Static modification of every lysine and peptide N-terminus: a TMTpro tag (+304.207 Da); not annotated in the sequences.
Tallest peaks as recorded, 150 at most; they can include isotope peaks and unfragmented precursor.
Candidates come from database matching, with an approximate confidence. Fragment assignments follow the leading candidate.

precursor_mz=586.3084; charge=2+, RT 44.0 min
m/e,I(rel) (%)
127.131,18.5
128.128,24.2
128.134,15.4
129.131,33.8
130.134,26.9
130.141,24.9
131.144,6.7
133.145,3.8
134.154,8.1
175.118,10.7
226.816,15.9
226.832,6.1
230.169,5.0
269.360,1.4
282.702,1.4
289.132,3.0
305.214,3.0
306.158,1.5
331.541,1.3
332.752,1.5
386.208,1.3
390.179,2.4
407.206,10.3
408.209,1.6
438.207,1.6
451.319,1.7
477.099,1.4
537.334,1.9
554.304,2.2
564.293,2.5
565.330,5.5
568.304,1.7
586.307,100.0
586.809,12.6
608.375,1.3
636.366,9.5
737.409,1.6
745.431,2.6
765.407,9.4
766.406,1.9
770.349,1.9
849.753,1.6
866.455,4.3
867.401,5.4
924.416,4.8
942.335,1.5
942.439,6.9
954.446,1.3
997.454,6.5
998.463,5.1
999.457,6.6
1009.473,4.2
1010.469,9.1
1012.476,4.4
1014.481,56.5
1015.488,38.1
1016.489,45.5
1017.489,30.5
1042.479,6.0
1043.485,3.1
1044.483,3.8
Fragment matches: p 2+ 586.31; tag reporter 129.13; tag reporter 130.13; tag reporter 130.14; tag reporter 128.13; tag reporter 127.13; tag reporter 128.13; p 2+ isotope 586.81; y1 175.12; y3 407.21; b3 636.37; b4 765.41; tag reporter 134.15; tag reporter 131.14; b2 565.33; b5 866.46; tag reporter 133.15; y2-NH3 289.13; intact tag 305.21; y3-NH3 390.18; y6 770.35; a2 537.33; b4 isotope 766.41; y3 isotope 408.21; a4 737.41; y2 306.16; a3 608.38
Sequence: PYAETMR
Conf.: almost certain
Modified residues: only the fixed ones
Formula: C45[13C]7H83N11[15N]2O15S
Calculated monoisotopic mass: 1170.6028 Da
Intensity explained: 54%
Bond coverage: 6 of 6
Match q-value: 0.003

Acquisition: Protein cleavage by trypsin. MS instrument: Orbitrap Fusion Lumos.